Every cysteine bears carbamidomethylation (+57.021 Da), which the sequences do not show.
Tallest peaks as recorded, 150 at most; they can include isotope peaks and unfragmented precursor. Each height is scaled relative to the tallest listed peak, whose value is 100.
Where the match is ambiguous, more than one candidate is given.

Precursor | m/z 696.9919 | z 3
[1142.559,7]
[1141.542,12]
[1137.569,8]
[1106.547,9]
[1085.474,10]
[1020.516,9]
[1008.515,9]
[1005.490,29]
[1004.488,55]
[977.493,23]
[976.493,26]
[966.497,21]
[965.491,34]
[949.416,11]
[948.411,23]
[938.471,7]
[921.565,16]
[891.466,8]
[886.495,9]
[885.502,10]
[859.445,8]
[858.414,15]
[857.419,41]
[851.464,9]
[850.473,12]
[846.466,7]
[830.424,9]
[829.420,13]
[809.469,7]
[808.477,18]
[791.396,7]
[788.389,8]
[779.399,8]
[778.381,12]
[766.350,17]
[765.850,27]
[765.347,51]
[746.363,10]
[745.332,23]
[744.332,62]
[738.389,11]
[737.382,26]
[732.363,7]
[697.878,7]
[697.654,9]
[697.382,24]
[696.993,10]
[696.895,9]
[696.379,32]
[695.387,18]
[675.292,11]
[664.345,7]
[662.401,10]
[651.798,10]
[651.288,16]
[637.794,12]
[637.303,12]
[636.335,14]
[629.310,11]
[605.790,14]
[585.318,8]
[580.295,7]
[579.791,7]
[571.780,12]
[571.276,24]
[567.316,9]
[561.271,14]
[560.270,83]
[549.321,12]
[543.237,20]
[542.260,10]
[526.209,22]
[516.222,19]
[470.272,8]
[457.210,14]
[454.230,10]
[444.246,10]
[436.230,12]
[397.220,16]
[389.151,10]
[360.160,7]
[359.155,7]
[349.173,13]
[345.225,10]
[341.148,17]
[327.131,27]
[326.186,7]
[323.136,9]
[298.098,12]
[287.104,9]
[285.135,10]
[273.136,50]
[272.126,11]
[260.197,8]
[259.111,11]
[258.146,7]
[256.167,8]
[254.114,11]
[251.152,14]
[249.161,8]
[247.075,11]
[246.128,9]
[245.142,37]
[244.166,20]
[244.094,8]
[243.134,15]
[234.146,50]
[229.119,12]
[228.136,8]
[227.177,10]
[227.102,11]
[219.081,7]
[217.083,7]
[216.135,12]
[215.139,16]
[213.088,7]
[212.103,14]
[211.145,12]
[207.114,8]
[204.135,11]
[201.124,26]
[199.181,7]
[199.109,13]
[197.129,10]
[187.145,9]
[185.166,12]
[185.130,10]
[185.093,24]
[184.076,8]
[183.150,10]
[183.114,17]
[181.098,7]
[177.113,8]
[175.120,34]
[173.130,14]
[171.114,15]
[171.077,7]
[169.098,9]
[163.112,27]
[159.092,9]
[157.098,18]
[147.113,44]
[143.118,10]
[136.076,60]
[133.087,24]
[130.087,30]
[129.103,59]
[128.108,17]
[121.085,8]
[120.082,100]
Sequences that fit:
1. HLNEIDLFHCIDPNDSK plus a sodium ion in place of a proton (+21.982 Da), site not determined (prob. 90%)
Source protein: Prostaglandin E synthase 3 (PTGES3, Q15185)
Peak labels: immonium F = 120.082; immonium F isotope = 121.085; y(1)-H2O = 129.103; y(1)-NH3 = 130.087; y(1) = 147.113; y(2)-H2O = 216.135; y(2) = 234.146; b(2) = 251.152; y(5)-NH3^2+ = 272.126; int DPN = 327.131; y(3) = 349.173; int CID = 389.151; b(4) = 516.222; int HCID = 526.209; y(5)-H2O = 542.260; y(9)^2+ = 543.237; y(5) = 560.270; y(5) isotope = 561.271; b(9)^2+ = 571.276; b(9)^2+ isotope = 571.780; b(5) = 629.310; b(10)^2+ = 651.288; y(6) = 675.292; precursor^3+ = 696.993; b(6) = 744.332; b(6) isotope = 745.332; b(12)^2+ = 765.347; b(12)^2+ isotope = 765.850; b(12)^2+ 2nd isotope = 766.350; y(7) = 788.389; a(7) = 829.420; a(7) isotope = 830.424; b(7) = 857.419; y(8) = 948.411; y(8) isotope = 949.416; a(8) = 976.493; a(8) isotope = 977.493; b(8) = 1004.488; b(8) isotope = 1005.490; y(9) = 1085.474; b(9) = 1141.542

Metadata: organism=Homo sapiens. Nuclear extracts of HA-ALKBH5 293T cells immunoprecipitated with anti-HA antibody and protein A/G beads, run briefly into SDS gel, single gel slice excised, digested, analysed on Q Exactive. Sample conditions: strain: HEK293T; material: nuclear extract; genotype: overexpression of HA-tagged ALKBH5; treatment: anti-HA affinity purification (bait HA-ALKBH5); medium: DMEM with 10% fetal bovine serum; extract: anti-HA immunoprecipitate, in-gel. Digestion: trypsin. Which instrument and fragmentation? Q Exactive and HCD.